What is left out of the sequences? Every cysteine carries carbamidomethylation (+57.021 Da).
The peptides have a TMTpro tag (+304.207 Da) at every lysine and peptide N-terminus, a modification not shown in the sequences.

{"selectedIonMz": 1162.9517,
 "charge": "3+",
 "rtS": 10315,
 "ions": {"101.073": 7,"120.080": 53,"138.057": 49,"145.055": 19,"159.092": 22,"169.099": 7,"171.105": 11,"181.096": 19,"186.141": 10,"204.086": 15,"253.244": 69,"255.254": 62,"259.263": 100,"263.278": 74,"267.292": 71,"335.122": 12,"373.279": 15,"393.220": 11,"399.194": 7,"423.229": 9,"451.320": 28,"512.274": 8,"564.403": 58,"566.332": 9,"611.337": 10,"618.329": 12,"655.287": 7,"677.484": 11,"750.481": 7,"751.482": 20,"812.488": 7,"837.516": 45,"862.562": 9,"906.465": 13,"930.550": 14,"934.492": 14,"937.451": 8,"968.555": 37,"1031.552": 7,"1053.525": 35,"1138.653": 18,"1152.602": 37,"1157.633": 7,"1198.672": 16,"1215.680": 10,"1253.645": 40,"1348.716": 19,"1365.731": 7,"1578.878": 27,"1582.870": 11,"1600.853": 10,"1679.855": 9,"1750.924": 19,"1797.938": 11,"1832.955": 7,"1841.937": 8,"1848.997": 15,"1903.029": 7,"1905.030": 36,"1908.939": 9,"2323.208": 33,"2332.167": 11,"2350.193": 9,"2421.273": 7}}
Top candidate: NFPDQFVTITDPTQPETIAVMSWIK [confident]
Modified residues: only the fixed ones | Calculated monoisotopic mass: 3485.8402 Da | Error: -2.0 ppm | Intensity explained: 38% | Cleavages seen: 14 of 24 | Measured neutral mass: 3485.833 Da
Marked peaks:
F immonium	120.08
W immonium	159.09
y1+	451.32
int. PETIA	512.27
y2+	564.40
b2+	566.33
int. PETIAV	611.34
y3+	750.48
y4+	837.52
b5+	906.47
y5+	968.56
b6+	1053.53
y7+	1138.65
b7+	1152.60
b8+	1253.65
b9-H2O+	1348.72
y11+	1578.88
b12+	1679.86
y14+	1905.03
b14+	1908.94
b18-NH3+	2332.17

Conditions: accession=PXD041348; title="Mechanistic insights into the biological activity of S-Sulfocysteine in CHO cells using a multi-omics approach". Organism of origin: Cricetulus griseus. The protease here was trypsin. Data were collected on timsTOF Pro.